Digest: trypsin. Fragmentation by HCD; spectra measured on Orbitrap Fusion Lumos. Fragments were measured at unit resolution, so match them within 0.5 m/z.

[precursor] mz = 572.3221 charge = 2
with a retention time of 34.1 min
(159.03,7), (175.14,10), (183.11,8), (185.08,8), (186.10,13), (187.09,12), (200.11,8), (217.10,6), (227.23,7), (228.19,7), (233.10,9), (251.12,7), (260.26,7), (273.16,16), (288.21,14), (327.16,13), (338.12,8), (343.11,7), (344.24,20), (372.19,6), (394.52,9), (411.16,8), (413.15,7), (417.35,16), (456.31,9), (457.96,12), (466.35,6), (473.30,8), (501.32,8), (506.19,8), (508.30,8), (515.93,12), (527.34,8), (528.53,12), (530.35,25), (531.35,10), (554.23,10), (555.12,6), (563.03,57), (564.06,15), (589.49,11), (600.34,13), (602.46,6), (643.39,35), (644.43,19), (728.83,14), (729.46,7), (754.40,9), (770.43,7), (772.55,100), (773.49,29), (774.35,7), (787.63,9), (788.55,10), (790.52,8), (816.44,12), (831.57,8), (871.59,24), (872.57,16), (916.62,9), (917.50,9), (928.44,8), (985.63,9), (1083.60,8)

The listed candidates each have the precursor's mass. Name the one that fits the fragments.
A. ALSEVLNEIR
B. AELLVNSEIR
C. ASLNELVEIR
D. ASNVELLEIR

D, ASNVELLEIR. For the b and y ions, the match counts are 8 for A, 3 for B, 7 for C and 12 for D.

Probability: 0.99
Identified fragments: {"b2": 159.03, "y1": 175.14, "b3": 273.16, "y2": 288.21, "a4": 344.24, "b4": 372.19, "y3": 417.35, "a5": 473.30, "b5": 501.32, "y4": 530.35, "y4 isotope": 531.35, "parent-H2O^2": 563.03, "y5": 643.39, "y5 isotope": 644.43, "y6": 772.55, "y6 isotope": 773.49, "y7": 871.59, "y7 isotope": 872.57, "y8": 985.63}